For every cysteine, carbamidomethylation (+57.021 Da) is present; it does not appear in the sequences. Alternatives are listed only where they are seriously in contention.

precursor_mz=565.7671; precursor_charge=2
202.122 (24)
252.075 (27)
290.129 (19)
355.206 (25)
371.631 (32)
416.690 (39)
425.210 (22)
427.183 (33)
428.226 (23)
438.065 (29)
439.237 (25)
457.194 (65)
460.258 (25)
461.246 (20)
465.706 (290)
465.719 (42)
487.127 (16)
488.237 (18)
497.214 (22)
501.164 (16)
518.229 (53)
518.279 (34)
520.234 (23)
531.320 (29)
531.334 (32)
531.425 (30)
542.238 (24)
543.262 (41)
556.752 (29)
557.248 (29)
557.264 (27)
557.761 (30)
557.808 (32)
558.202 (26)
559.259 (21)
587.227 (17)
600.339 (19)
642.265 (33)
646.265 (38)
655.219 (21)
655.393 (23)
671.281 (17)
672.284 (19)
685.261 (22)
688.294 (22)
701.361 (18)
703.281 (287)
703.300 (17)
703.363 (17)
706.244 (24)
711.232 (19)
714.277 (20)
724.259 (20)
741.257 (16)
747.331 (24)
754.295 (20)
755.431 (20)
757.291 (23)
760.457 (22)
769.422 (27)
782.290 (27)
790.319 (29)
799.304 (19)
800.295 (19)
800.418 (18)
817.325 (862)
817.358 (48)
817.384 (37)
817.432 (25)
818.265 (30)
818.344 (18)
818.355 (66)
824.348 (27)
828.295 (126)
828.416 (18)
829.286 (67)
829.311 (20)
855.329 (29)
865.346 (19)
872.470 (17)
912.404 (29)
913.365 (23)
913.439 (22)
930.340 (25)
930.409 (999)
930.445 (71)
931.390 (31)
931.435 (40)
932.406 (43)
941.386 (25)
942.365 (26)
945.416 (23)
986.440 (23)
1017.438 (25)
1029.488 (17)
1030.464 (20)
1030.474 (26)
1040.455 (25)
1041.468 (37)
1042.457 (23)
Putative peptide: TVINY[Phospho]DVAR 0.99
Modified residues: phosphorylation on Y5; Precursor error: +2.4 ppm; Protein's organism: Homo sapiens; Measured neutral mass: 1129.520 Da
Assigned peaks:
457.19	y7-17^2
460.26	y4
465.71	y7^2
557.25	parent-17^2
671.28	b5
703.28	y5
799.30	y6-18
800.30	y6-17
817.33	y6
912.40	y7-18
930.41	y7
1029.49	y8

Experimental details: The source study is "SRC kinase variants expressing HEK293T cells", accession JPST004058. Sample species: Homo sapiens. Experimental condition: strain: HEK293T; material: cell lysate; extract: TiO2 phosphopeptide enrichment. Digested with trypsin.